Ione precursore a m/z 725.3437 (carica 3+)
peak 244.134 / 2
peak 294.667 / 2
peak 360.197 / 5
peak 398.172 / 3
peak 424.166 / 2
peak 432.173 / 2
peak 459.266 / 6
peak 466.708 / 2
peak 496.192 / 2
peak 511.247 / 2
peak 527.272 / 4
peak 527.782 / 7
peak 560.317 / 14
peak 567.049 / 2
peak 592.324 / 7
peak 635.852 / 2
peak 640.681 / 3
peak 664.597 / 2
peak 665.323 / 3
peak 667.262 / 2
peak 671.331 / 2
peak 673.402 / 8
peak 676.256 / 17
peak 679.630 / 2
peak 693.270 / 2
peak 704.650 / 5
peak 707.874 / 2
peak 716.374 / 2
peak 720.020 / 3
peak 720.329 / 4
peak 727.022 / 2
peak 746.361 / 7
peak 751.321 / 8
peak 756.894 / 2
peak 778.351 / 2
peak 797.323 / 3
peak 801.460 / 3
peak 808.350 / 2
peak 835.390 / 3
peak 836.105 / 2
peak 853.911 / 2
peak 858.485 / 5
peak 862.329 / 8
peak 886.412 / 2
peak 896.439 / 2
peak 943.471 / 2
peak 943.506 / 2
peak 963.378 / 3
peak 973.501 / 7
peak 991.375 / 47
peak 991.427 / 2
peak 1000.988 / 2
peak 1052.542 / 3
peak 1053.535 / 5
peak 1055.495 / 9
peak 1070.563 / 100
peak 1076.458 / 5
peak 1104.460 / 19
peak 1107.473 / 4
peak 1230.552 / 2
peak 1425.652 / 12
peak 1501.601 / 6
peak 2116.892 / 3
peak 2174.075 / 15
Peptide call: RDSSDDWEIPDGQITVGQR (confidence 99%)
PTMs: none; Chemical formula: C90H140N28O35; Precursor error: +2.6 ppm; Bonds covered: 11 of 18; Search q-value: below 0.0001; Source protein: Serine/threonine-protein kinase B-raf (BRAF, P15056); Protein's organism: Homo sapiens; Precursor neutral mass: 2173.009 Da; Order not fixed by the main ion series: R1-D6, G17-R19
Fragment matches: y3+ 360.197 | y4+ 459.266 | b8++ 496.192 | y10-NH3++ 527.272 | y5+ 560.317 | y11++ 592.324 | y6+ 673.402 | b6+ 676.256 | b13++ 751.321 | y7+ 801.460 | y8+ 858.485 | b7+ 862.329 | a8+ 963.378 | y9+ 973.501 | b8+ 991.375 | y10-H2O+ 1052.542 | y10-NH3+ 1053.535 | y10+ 1070.563 | b9+ 1104.460 | b13+ 1501.601

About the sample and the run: Sample origin: Homo sapiens. Sample conditions: material: cerebral cortex; clinical group: Alzheimer disease; extract: sarkosyl-insoluble fraction. Proteins were cut into peptides with trypsin. Analysis was carried out on timsTOF Pro.